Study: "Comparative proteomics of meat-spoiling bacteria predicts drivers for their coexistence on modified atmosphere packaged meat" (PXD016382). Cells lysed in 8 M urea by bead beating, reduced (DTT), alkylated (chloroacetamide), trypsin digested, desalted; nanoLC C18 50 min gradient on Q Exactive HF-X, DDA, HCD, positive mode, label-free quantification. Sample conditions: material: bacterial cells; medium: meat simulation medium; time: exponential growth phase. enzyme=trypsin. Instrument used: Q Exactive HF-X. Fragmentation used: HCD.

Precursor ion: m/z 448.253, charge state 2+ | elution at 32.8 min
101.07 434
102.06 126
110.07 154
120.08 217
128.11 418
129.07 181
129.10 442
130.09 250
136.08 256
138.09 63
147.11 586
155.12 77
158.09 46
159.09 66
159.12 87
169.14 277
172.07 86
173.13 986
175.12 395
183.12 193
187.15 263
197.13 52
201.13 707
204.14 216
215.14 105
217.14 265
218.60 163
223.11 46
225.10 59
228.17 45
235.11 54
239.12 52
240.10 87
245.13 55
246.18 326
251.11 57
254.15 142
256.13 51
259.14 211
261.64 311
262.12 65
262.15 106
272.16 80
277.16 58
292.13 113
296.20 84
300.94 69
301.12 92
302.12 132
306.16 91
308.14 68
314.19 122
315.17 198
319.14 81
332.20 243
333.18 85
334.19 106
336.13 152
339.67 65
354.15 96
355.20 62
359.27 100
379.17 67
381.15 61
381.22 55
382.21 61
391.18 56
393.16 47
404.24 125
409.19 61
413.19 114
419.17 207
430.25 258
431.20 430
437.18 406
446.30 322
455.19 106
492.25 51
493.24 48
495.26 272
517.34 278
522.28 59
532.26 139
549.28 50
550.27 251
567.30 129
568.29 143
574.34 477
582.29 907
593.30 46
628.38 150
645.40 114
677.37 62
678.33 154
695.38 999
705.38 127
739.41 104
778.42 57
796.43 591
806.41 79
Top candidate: VTLSYQGK
Conf.: 0.99
Other contenders: n/a
Chemical formula: C40H66N10O13
Share of listed intensity explained: 42%
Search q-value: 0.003
Annotation:
- imm. Q, 101.07
- y(1)-H2O, 129.10
- y(1)-NH3, 130.09
- imm. Y, 136.08
- y(1), 147.11
- a(2), 173.13
- b(2)-H2O, 183.12
- b(2), 201.13
- y(2), 204.14
- b(3)-H2O, 296.20
- y(3)-H2O, 314.19
- y(3)-NH3, 315.17
- y(3), 332.20
- int SYQ, 379.17
- int LSYQ, 492.25
- y(4), 495.26
- y(5), 582.29
- y(6)-H2O, 677.37
- y(6), 695.38
- y(7)-H2O, 778.42
- y(7), 796.43